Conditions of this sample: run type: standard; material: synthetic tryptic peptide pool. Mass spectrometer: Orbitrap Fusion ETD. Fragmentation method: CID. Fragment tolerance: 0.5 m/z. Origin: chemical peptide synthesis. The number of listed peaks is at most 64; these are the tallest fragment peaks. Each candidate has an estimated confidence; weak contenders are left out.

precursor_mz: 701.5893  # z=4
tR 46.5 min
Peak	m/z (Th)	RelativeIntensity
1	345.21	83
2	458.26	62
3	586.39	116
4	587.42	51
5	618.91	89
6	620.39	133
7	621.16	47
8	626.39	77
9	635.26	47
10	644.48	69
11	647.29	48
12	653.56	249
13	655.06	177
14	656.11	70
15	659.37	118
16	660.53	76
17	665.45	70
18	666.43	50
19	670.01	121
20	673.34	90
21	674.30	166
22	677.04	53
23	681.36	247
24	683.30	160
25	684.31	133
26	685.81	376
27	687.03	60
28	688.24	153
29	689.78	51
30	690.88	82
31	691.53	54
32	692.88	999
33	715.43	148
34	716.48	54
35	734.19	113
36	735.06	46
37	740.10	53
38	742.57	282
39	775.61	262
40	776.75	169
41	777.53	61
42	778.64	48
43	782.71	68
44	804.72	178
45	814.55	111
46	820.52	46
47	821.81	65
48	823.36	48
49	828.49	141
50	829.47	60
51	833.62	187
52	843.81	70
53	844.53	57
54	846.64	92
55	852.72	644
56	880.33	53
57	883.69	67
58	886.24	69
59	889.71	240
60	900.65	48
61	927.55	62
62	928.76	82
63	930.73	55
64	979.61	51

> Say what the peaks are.
  345.21 y3 +GLR
  458.26 y4 +L
  586.39 y5 +Q
  715.43 y6 +E
  828.49 y7 +L
  927.55 y8 +V
  900.65 y16 2+
  742.57 y19 3+ +FDY
  804.72 y21 3+ +SV
  852.72 y23 3+ +GS
  823.36 b8-H2O
  775.61 y14 2+ or y20 3+
  833.62 y22 3+ or b23-H2O 3+
  587.42 y5 13C
  716.48 y6 13C
  829.47 y7 13C

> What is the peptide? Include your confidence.
M(+15.99)TGSSVFDYIHPGDHSEVLEQLGLR
Assignment confidence: 99%

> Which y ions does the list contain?
y3, y4, y5, y6, y7, y8, y16, y19, y21 and y23.

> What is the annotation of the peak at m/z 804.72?
The signal at m/z 804.72 is annotated y21 3+: the last 21 residues (SVFDYIHPGDHSEVLEQLGLR), charge 3+.